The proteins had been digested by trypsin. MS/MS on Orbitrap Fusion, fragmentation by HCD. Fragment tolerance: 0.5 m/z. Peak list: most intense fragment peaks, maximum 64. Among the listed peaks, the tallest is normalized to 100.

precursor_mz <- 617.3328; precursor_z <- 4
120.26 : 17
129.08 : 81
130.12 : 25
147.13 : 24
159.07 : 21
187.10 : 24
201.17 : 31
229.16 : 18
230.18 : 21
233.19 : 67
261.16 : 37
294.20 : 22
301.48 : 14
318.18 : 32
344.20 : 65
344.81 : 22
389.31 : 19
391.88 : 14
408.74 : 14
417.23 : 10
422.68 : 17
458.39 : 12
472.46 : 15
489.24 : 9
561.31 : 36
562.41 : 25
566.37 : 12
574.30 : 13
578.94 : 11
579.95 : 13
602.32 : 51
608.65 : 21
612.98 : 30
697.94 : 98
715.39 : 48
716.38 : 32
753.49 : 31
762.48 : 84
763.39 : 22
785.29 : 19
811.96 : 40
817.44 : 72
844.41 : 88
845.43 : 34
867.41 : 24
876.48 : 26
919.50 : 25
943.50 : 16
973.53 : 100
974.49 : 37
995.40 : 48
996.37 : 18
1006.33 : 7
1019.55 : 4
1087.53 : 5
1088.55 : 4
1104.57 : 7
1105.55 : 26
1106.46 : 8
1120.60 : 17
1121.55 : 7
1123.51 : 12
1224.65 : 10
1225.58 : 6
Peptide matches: {"LFRNALEVEGLTKGFDN[Deamidated]GPLFK": 0.95}
Formula: C114H176N28O33 | Error: +2.7 ppm | Explained intensity: 55% | Measured neutral mass: 2465.302 Da | Residues whose order the peaks leave open: N4-A5, G10-T12, G14-N17, G18-L20
Peaks accounted for: 147.13 (y1); 294.20 (y2); 561.31 (y5); 995.40 (y9); 1123.51 (y10); 697.94 (y13^2); 762.48 (y14^2); 811.96 (y15^2); 876.48 (y16^2); 785.29 (y21^3); 261.16 (b2); 417.23 (b3); 602.32 (b5); 715.39 (b6); 844.41 (b7); 422.68 (b7^2); 943.50 (b8); 472.46 (b8^2); 1087.53 (b20^2); 129.08 (y1-H2O); 1105.55 (y10-H2O); 867.41 (y16-H2O^2); 233.19 (a2); 574.30 (a5); 389.31 (a3 or y3-H2O); 1224.65 (y11 or b11-H2O); 845.43 (b7 13C); 996.37 (y9 13C); 1106.46 (y10-H2O 13C)